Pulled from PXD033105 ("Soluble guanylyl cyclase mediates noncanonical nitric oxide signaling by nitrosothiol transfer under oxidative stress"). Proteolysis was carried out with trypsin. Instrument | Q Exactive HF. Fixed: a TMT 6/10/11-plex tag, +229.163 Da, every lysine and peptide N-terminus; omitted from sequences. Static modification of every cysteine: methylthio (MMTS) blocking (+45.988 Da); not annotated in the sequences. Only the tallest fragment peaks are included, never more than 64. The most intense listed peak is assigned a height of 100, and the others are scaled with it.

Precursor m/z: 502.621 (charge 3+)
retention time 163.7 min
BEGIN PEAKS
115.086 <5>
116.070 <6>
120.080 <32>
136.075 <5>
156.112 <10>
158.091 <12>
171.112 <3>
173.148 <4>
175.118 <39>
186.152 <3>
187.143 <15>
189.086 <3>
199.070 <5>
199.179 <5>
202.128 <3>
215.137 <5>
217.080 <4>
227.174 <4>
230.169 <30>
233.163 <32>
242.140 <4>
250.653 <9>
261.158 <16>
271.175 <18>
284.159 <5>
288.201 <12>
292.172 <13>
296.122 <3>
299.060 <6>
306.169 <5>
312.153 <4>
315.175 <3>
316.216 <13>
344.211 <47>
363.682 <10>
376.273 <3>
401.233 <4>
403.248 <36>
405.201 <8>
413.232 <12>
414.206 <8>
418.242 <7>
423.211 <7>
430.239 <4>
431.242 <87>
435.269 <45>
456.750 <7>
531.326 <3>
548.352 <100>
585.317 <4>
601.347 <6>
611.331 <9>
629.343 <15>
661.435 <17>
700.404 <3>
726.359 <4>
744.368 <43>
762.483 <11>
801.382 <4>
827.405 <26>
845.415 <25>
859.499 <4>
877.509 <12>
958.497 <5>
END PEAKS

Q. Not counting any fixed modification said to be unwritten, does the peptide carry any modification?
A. No.

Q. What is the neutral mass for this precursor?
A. 1504.841 Da, i.e. (m/z − 1.00728) × 3.

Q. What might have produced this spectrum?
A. {"NSPTDTILFIR": "99%"}

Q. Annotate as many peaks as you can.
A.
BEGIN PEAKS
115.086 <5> none
116.070 <6> none
120.080 <32> imm F
136.075 <5> none
156.112 <10> none
158.091 <12> y1-NH3+
171.112 <3> none
173.148 <4> none
175.118 <39> y1+
186.152 <3> none
187.143 <15> TI-CO internal
189.086 <3> TD-CO internal
199.070 <5> TD-H2O internal
199.179 <5> IL-CO internal
202.128 <3> none
215.137 <5> TI internal
217.080 <4> TD internal
227.174 <4> IL internal
230.169 <30> intact tag
233.163 <32> LF-CO internal
242.140 <4> none
250.653 <9> none
261.158 <16> LF internal
271.175 <18> y2-NH3+
284.159 <5> none
288.201 <12> y2+
292.172 <13> none
296.122 <3> none
299.060 <6> none
306.169 <5> none
312.153 <4> none
315.175 <3> none
316.216 <13> a1+
344.211 <47> b1+
363.682 <10> none
376.273 <3> none
401.233 <4> none
403.248 <36> a2+
405.201 <8> none
413.232 <12> b2-H2O+
414.206 <8> none
418.242 <7> y3-NH3+
423.211 <7> none
430.239 <4> none
431.242 <87> b2+
435.269 <45> y3+
456.750 <7> none
531.326 <3> y4-NH3+
548.352 <100> y4+
585.317 <4> none
601.347 <6> a4+
611.331 <9> b4-H2O+
629.343 <15> b4+
661.435 <17> y5+
700.404 <3> none
726.359 <4> b5-H2O+
744.368 <43> b5+
762.483 <11> y6+
801.382 <4> none
827.405 <26> b6-H2O+
845.415 <25> b6+
859.499 <4> y7-H2O+
877.509 <12> y7+
958.497 <5> b7+
END PEAKS

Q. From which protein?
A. Myosin-binding protein C, cardiac-type (Mybpc3, O70468, Mus musculus), residues 1019 to 1029; the same sequence is also encoded elsewhere (other genes: 1).

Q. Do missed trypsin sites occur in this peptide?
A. None.